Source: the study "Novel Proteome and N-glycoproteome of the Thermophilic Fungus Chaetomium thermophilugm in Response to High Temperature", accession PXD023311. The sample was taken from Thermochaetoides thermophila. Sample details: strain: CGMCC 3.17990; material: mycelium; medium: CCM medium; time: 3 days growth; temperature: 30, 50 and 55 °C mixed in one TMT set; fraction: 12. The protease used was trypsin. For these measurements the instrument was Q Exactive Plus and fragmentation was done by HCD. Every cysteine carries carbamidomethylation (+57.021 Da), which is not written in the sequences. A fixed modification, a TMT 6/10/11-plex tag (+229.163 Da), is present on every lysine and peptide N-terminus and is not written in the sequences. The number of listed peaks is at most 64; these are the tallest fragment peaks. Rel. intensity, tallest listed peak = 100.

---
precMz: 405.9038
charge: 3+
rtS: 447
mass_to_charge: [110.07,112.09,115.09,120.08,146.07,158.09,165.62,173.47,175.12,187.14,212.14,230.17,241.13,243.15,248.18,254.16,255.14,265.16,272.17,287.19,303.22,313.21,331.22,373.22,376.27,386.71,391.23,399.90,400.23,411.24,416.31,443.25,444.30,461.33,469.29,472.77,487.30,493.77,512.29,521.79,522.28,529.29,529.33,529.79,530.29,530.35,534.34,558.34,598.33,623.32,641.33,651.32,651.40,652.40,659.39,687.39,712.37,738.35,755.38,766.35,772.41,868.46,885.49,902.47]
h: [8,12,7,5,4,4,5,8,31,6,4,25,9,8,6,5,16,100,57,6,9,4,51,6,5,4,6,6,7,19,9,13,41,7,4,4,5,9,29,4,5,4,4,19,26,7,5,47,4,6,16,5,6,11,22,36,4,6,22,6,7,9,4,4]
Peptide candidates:
#1 TLNETRPR, probability 0.99
Monoisotopic mass: 1214.6934 Da; Mass error: -3.2 ppm; Intensity explained: 72%; From protein: Uncharacterized protein (CTHT_0024800, G0S5M5); Protein positions: 324-331; Protein's organism: Chaetomium thermophilum; Residues the ladder does not order: T5-R6
Ions assigned:
mz,ion
112.09,R-17 immonium
158.09,y1-17
175.12,y1
230.17,intact tag
254.16,y2-18
255.14,y2-17
265.16,y4^2
272.17,y2
303.22,a1
331.22,b1
386.71,y6^2
399.90,parent-18^3
400.23,parent-17^3
411.24,y3-17
416.31,a2
443.25,y7^2
444.30,b2
472.77,b6^2
512.29,y4-17
530.35,a3
558.34,b3
641.33,y5-17
659.39,a4
687.39,b4
755.38,y6-17
772.41,y6
868.46,y7-17
885.49,y7